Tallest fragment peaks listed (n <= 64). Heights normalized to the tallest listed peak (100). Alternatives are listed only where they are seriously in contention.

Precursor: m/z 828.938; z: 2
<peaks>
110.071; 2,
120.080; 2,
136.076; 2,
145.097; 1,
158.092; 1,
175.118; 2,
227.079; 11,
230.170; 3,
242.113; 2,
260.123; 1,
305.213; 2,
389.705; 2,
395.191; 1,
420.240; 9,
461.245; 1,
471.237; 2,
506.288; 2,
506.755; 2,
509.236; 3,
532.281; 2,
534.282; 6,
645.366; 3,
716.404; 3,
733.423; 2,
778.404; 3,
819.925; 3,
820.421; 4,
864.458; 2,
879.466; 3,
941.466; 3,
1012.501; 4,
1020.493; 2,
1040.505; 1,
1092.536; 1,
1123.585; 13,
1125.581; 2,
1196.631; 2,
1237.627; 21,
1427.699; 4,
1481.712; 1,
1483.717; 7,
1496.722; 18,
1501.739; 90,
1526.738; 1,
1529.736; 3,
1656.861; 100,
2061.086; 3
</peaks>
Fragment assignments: y1+ = 175.118; y4+ = 461.245; y5+ = 532.281; y6+ = 645.366; y7+ = 716.404; y8+ = 879.466; y10+ = 1123.585; y11+ = 1237.627; b1+ = 420.240; b2+ = 534.282; b4+ = 778.404; b5+ = 941.466; b6+ = 1012.501; b7+ = 1125.581; b8+ = 1196.631; y1-NH3+ = 158.092; a2+ = 506.288; prec-H2O++ = 819.925; prec-NH3++ = 820.421; prec+ = 1656.861; Imm-F = 120.080; Imm-Y = 136.076; whole tag = 305.213
Top candidate: [TMTpro]-DNPFYALAQTGR (99%)
Mods: a TMTpro tag on the N-terminus; Chemical formula: C68[13C]7H114N18[15N]2O22; Theoretical neutral mass: 1655.8592 Da; Bond coverage: 8 of 11; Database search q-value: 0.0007; Measured neutral mass: 1655.861 Da; Order not fixed by the main ion series: P3-F4, Q9-G11

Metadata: The proteins had been digested by trypsin. Acquisition instrument: Orbitrap Exploris 480. The peak lists were processed by MaxQuant, which moves fragments of known charge to their 1+ m/z.